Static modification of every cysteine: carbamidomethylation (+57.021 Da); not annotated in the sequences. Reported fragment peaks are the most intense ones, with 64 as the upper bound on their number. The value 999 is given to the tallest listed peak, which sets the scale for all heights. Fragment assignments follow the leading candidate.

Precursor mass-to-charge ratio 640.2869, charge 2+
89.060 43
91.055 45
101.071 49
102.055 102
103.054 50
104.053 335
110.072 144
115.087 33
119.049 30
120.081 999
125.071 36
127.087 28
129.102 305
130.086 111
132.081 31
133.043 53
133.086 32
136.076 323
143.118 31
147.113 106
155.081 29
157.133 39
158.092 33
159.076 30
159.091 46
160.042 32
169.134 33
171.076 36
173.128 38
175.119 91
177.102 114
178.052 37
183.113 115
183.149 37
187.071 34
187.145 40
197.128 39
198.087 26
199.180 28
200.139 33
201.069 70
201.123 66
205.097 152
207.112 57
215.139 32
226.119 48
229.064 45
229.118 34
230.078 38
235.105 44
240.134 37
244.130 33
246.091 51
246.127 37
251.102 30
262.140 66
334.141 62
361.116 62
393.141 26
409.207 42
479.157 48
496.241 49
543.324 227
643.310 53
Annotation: y1 (147.113); y2 (262.140); y3 (409.207); y4 (496.241); y5 (643.310); b2 (246.091); b3 (361.116); y1-H2O (129.102); y1-NH3 (130.086); y2-H2O (244.130); b2-NH3 (229.064); int ND (230.078); int NDY (393.141); imm M (104.053); imm F (120.081); imm Y (136.076)
Peptide: MNDYIFSFDK
Est. probability: 99%
Calculated mass: 1278.5591 Da
Error: +0.1 ppm
Share of listed intensity explained: 51%
Bond coverage: 7 of 9
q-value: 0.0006
Precursor neutral mass: 1278.559 Da
Stretches of unproven order: M1-N2, Y4-I5

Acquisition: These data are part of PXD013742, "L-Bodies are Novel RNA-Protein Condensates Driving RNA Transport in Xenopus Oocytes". Sample: Xenopus laevis. Conditions of this sample: material: oocyte lysate, cross-linked, size-exclusion void-volume fractions; time: stage II oocyte. The peptides result from digestion with trypsin. Instrument = Q Exactive.